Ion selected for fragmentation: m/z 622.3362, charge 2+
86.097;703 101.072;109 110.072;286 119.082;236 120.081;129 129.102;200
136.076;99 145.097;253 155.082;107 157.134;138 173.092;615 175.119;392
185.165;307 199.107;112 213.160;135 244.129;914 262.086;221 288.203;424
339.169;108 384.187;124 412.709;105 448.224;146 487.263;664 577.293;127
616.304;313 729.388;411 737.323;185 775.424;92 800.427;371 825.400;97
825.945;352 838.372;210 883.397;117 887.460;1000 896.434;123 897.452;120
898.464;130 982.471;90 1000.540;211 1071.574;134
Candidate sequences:
  TAALSALEPAGSR (99%)
PTMs: none; Theoretical neutral mass: 1242.6568 Da; Bonds covered: 8 of 12; Protein match: Acetyltransferase (FRAAL2171, Q0RNR6); Location: 135-147; Precursor neutral mass: 1242.658 Da; Order not shown by the fragments: T1-A2, P9-S12
Fragment assignments:
86.097	imm. L/I
145.097	a2
155.082	b2-H2O
173.092	b2
175.119	y1
244.129	b3
487.263	y5
616.304	y6
729.388	y7
800.427	y8
887.460	y9
1000.540	y10
1071.574	y11

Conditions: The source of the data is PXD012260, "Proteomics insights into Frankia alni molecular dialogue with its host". Material from Frankia alni ACN14a was analysed. The sample: strain: ACN14a. Cleavage enzyme: trypsin. MS/MS acquired on Q Exactive.